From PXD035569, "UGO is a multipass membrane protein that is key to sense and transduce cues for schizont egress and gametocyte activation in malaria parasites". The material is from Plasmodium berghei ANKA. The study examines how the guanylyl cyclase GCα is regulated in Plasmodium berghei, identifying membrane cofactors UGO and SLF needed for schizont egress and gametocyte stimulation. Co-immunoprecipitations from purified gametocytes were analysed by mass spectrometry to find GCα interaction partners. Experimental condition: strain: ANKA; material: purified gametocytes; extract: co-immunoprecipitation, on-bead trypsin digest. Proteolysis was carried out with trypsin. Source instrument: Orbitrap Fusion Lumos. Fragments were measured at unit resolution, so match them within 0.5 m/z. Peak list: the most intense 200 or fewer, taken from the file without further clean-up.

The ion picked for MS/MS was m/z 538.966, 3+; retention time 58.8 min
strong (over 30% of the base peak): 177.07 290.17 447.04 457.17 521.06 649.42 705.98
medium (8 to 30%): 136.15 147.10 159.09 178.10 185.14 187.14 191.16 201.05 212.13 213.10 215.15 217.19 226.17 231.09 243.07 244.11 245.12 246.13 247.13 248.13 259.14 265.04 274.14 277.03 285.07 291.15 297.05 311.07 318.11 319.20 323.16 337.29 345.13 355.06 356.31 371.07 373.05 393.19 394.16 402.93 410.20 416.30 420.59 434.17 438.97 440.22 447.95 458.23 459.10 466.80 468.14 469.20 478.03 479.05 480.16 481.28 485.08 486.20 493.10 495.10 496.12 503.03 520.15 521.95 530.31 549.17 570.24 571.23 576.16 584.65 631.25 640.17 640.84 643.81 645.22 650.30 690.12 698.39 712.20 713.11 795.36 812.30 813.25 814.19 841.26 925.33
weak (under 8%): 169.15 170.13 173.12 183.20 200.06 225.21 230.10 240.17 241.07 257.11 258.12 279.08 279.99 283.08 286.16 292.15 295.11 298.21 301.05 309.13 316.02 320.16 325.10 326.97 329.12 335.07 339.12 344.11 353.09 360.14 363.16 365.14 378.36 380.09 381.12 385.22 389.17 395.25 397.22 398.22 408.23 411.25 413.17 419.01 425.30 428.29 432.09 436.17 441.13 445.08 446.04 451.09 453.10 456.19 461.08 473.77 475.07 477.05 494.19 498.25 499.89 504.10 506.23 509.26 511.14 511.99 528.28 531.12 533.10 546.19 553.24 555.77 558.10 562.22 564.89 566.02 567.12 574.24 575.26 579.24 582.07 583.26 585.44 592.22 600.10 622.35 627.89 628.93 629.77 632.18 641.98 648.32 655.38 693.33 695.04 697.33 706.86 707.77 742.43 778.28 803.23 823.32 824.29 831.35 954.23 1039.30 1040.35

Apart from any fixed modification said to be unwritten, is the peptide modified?
Yes. The peptide carries the following: carbamidomethylation on the N-terminus.

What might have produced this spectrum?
{"(+57.02)-FLEENINKLPNVK": 0.90}

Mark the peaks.
147.10 y1; 360.14 y3; 457.17 y4; 570.24 y5; 698.39 y6; 812.30 y7; 520.15 y9++; 584.65 y10++; 649.42 y11++; 705.98 y12++; 318.11 b2; 447.04 b3; 576.16 b4; 690.12 b5; 803.23 b6; 177.07 a1; 290.17 a2; 447.95 b3 M+1; 458.23 y4 M+1

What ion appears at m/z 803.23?
Identity of m/z 803.23: b6 - the first 6 residues (FLEENI), charge 1+.